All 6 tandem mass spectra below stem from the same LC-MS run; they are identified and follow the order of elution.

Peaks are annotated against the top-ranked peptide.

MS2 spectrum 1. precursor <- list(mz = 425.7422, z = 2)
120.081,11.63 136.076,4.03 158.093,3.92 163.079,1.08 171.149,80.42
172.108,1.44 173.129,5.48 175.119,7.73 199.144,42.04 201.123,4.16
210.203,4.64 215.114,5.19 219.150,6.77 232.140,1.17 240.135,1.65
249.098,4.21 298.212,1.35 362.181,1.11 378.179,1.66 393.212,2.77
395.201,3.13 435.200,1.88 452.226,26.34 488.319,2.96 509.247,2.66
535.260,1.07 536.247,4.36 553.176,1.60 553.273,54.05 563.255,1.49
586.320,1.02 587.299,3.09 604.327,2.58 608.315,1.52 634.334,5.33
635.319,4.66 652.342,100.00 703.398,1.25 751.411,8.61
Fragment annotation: 175.119: y1; 232.140: y2; 395.201: y3; 452.226: y4; 553.273: y5; 652.342: y6; 751.411: y7; 199.144: b2; 298.212: b3; 158.093: y1-NH3; 215.114: y2-NH3; 378.179: y3-NH3; 435.200: y4-NH3; 535.260: y5-H2O; 536.247: y5-NH3; 634.334: y6-H2O; 635.319: y6-NH3; 171.149: a2; 173.129: internal VT-CO; 201.123: internal VT; 136.076: imm. Y
Possible sequences:
- VVVTGYGR (prob. 0.99)
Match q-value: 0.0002 | Source protein: 2-hydroxyisocaproyl-CoA dehydratase activator (hadI, Q5U925)

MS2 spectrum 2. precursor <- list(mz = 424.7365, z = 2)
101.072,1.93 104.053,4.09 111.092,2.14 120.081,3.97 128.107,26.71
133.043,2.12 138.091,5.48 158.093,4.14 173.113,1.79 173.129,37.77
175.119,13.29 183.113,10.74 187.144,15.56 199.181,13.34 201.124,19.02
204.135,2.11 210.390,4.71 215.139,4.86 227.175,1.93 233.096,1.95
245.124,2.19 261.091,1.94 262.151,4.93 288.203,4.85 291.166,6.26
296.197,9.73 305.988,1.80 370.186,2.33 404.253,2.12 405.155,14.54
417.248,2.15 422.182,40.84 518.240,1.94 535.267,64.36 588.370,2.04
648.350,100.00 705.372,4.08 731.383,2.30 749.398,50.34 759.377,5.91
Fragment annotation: 175.119: y1; 262.151: y2; 422.182: y3; 535.267: y4; 648.350: y5; 749.398: y6; 201.124: b2; 158.093: y1-NH3; 245.124: y2-NH3; 405.155: y3-NH3; 518.240: y4-NH3; 731.383: y6-H2O; 183.113: b2-H2O; 296.197: b3-H2O; 173.129: a2; 187.144: internal TL-CO; 199.181: internal LI-CO; 215.139: internal TL; 227.175: internal LI; 133.043: imm. C(cam)
Possible sequences:
- VTLIC[Carbamidomethyl]SR (prob. 0.99)
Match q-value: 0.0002 | Source protein: Aspartokinase (dapG, Q18BI5)

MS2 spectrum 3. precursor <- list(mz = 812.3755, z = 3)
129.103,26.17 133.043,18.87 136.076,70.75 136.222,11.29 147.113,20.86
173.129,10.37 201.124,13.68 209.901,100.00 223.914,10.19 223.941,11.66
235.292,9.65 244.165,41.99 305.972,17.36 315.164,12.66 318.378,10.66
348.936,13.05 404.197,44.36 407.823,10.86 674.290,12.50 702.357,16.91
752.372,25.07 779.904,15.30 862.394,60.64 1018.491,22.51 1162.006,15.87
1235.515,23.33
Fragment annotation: 147.113: y1; 244.165: y2; 404.197: y3; 702.357: y6; 862.394: y7; 1018.491: y9; 1235.515: y11; 201.124: b2; 315.164: b3; 129.103: y1-H2O; 173.129: a2; 133.043: imm. C(cam)
Possible sequences:
- LSNIDRNQC[Carbamidomethyl]VGC[Carbamidomethyl]GVC[Carbamidomethyl]AQVC[Carbamidomethyl]PK (prob. 0.90)
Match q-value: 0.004 | Source protein: Indolepyruvate oxidoreductase subunit IorA (iorA, Q181W5)

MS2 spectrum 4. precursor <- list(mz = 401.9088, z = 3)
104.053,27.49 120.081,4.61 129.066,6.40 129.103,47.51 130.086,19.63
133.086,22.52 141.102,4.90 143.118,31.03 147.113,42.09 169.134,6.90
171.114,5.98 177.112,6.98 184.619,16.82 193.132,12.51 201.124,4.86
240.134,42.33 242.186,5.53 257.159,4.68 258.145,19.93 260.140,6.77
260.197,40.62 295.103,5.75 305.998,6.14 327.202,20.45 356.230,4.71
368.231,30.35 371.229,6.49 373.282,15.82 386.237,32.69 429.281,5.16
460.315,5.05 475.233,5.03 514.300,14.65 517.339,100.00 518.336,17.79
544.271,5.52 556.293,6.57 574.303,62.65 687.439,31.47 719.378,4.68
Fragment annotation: 147.113: y1; 260.197: y2; 373.282: y3; 460.315: y4; 517.339: y5; 687.439: y7; 386.237: b4; 574.303: b6; 129.103: y1-H2O; 130.086: y1-NH3; 242.186: y2-H2O; 141.102: b3-H2O++; 368.231: b4-H2O; 184.619: b4-H2O++; 556.293: b6-H2O; 143.118: internal AV-CO; 171.114: internal AV; 201.124: internal SI; 240.134: internal AVS-H2O; 258.145: internal AVS; 371.229: internal IGSI; 104.053: imm. M
Possible sequences:
- KAVSMGIGSILK (prob. 0.99)
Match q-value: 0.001 | Source protein: Glucosamine-6-phosphate deaminase (nagB, Q18AL0)

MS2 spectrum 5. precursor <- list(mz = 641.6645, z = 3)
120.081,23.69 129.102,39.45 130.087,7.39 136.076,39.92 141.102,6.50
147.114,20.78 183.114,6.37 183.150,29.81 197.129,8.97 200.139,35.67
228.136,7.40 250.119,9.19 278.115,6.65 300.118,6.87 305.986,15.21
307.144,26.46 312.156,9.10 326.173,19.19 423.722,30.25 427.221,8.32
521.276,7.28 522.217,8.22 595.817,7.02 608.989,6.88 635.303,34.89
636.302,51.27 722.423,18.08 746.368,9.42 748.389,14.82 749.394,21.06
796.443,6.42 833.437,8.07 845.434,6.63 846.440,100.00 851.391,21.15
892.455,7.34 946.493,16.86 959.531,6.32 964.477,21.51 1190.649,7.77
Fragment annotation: 147.114: y1; 307.144: y2; 521.276: y4; 636.302: y5; 749.394: y6; 846.440: y7; 423.722: y7++; 959.531: y8; 851.391: b7; 964.477: b8; 129.102: y1-H2O; 130.087: y1-NH3; 845.434: y14-NH3++; 312.156: b3-H2O; 326.173: internal PID; 427.221: internal PIDT; 136.076: imm. Y
Possible sequences:
- ESIKDDYILPIDTLC[Carbamidomethyl]K (prob. 0.99)
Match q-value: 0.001 | Source protein: Probable glycine dehydrogenase (decarboxylating) subunit 2 (gcvPB, Q186L4)

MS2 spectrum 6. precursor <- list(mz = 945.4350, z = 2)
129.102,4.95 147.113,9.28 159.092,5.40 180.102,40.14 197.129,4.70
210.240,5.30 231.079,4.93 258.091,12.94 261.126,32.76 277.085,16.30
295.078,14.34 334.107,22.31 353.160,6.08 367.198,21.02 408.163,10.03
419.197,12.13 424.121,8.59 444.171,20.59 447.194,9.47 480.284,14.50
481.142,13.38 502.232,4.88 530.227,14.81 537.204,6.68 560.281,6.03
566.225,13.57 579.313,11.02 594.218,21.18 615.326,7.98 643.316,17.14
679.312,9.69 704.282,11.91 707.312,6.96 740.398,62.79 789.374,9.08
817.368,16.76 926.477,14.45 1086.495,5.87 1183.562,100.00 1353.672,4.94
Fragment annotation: 147.113: y1; 367.198: y3; 480.284: y4; 740.398: y6; 926.477: y7; 1086.495: y8; 1183.562: y9; 1353.672: y11; 261.126: b2; 408.163: b3; 537.204: b4; 594.218: b5; 707.312: b6; 129.102: y1-H2O; 197.129: b2-CH4SO; 530.227: b5-CH4SO; 643.316: b6-CH4SO; 679.312: a6; 258.091: internal PC[Carbamidomethyl]; 277.085: internal M[Oxidation]E; 295.078: internal M[Oxidation]M[Oxidation]; 334.107: internal M[Oxidation]EG; 424.121: internal M[Oxidation]M[Oxidation]E; 444.171: internal PC[Carbamidomethyl]W; 447.194: internal M[Oxidation]EGI; 481.142: internal M[Oxidation]M[Oxidation]EG; 704.282: internal PC[Carbamidomethyl]WPY; 817.368: internal PC[Carbamidomethyl]WPYI; 159.092: imm. W
Possible sequences:
- IM[Oxidation]M[Oxidation]EGIPC[Carbamidomethyl]WPYIGYK (prob. 0.99)
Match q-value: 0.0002

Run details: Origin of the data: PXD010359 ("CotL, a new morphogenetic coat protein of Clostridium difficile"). organism=Clostridioides difficile 630. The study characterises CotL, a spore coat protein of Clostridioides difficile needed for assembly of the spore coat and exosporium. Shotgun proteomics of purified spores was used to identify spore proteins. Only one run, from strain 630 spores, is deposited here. Spore protein pellets in 8 M urea/100 mM NH4HCO3, sonicated, reduced (TCEP), alkylated (iodoacetamide), digested with Lys-C then trypsin, C18 desalted; nLC-1000 coupled to Q Exactive HF, DDA. The sample: strain: 630; material: spores; extract: total spore proteins, urea 8 M. Digest: trypsin. Spectra were acquired by HCD fragmentation; the instrument was Q Exactive HF.